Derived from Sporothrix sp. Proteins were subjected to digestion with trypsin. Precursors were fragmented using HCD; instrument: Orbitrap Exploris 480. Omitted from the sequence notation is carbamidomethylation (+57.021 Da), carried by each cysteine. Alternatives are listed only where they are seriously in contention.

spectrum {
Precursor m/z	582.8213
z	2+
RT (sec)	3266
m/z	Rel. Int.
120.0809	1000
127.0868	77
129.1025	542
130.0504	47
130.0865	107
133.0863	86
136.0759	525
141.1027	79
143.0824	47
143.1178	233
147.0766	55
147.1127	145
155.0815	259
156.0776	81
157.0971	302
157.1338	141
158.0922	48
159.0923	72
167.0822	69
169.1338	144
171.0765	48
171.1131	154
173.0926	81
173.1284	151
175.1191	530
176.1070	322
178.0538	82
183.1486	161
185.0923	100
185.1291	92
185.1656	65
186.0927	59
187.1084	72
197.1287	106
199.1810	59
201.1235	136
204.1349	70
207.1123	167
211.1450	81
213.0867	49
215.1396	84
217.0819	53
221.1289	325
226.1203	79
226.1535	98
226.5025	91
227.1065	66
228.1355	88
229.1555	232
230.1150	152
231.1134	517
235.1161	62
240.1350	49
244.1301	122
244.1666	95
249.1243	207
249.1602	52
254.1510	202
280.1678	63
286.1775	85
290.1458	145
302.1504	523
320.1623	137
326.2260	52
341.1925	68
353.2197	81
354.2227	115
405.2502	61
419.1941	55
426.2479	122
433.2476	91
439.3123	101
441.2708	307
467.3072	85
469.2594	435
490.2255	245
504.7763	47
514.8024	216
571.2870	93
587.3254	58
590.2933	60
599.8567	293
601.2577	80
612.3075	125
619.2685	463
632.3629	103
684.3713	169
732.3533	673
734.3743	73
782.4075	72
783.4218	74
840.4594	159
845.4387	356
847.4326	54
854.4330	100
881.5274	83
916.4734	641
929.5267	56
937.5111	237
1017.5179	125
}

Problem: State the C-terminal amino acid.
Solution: Lysine, symbol K.

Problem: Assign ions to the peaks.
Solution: {"y(1)": 147.1127, "y(2)": 204.1349, "y(3)": 341.1925, "y(5)": 571.2870, "y(6)": 684.3713, "y(8)": 840.4594, "y(9)": 937.5111, "y(9)^2+": 469.2594, "y(10)^2+": 504.7763, "b(1)": 157.0971, "b(2)": 228.1355, "y(1)-17": 130.0865, "y(2)-17": 187.1084, "a(1)": 129.1025}

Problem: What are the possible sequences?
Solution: (carb)-IAPGVLTEHGK
Confidence in the match: good

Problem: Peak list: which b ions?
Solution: b1 and b2.

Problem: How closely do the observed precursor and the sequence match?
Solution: Against the calculated m/z of 582.8222, the error is -1.6 ppm.

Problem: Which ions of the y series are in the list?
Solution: y1, y2, y3, y5, y6, y8, y9 and y10.